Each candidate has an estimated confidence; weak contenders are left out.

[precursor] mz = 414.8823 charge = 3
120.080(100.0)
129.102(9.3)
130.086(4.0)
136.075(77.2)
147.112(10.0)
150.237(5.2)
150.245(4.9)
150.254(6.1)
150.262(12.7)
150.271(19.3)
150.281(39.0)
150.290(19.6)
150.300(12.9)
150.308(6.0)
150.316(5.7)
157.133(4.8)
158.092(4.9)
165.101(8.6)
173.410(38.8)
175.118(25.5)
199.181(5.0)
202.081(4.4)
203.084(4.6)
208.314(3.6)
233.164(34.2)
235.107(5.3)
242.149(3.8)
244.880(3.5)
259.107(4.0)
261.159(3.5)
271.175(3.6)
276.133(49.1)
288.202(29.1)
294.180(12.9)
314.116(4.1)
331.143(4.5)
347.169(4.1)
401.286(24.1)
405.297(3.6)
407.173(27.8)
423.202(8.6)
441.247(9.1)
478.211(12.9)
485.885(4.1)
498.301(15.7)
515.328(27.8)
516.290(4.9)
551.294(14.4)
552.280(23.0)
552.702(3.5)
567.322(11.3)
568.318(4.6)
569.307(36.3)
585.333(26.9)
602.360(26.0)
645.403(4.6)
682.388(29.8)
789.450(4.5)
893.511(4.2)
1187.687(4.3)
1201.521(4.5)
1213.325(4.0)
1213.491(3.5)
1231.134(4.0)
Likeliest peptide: FQMAYSNLLR (confident, 99%)
Molecular formula: C56H87N15O15S | Precursor error: +1.9 ppm | Intensity explained: 50% | Backbone bonds with an ion: 8 of 9 | Taxon: Homo sapiens | Neutral mass: 1241.625 Da
Fragment ions:
120.080(100.0) immonium F
129.102(9.3) ?
130.086(4.0) ?
136.075(77.2) immonium Y
147.112(10.0) ?
150.237(5.2) ?
150.245(4.9) ?
150.254(6.1) ?
150.262(12.7) ?
150.271(19.3) ?
150.281(39.0) ?
150.290(19.6) ?
150.300(12.9) ?
150.308(6.0) ?
150.316(5.7) ?
157.133(4.8) ?
158.092(4.9) y1-17
165.101(8.6) ?
173.410(38.8) ?
175.118(25.5) y1
199.181(5.0) ?
202.081(4.4) internal-SN
203.084(4.6) internal-MA
208.314(3.6) ?
233.164(34.2) ?
235.107(5.3) internal-AY
242.149(3.8) ?
244.880(3.5) ?
259.107(4.0) b2-17
261.159(3.5) ?
271.175(3.6) y2-17
276.133(49.1) b2
288.202(29.1) y2
294.180(12.9) ?
314.116(4.1) ?
331.143(4.5) internal-QMA
347.169(4.1) ?
401.286(24.1) y3
405.297(3.6) ?
407.173(27.8) b3
423.202(8.6) ?
441.247(9.1) ?
478.211(12.9) b4
485.885(4.1) ?
498.301(15.7) y4-17
515.328(27.8) y4
516.290(4.9) ?
551.294(14.4) ?
552.280(23.0) ?
552.702(3.5) ?
567.322(11.3) ?
568.318(4.6) ?
569.307(36.3) ?
585.333(26.9) y5-17
602.360(26.0) y5
645.403(4.6) ?
682.388(29.8) ?
789.450(4.5) ?
893.511(4.2) ?
1187.687(4.3) ?
1201.521(4.5) ?
1213.325(4.0) ?
1213.491(3.5) ?
1231.134(4.0) ?

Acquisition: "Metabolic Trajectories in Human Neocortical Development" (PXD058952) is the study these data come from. Species of origin: Homo sapiens. Proteins were proteolysed with trypsin. Instrument: Orbitrap Fusion, HCD.